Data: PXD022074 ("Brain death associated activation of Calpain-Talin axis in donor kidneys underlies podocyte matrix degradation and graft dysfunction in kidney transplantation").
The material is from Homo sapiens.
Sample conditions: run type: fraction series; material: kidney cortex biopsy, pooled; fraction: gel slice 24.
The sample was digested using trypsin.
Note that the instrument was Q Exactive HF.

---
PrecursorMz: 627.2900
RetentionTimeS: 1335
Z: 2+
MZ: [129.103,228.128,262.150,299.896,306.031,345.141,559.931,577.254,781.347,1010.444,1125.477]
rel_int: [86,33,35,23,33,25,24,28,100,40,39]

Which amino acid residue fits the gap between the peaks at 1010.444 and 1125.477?
A gap of 115.033 fits aspartate (D), residue mass 115.027.

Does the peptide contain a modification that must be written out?
None.

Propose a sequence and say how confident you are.
KDTQGFGEESR
Estimated confidence: firm, 99%
Other candidates: none

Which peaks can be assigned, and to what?
262.15: y2
577.25: y5
781.35: y7
1010.44: y9
1125.48: y10
345.14: internal DTQ

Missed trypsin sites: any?
Yes, 1; the enzyme did not cut after K1.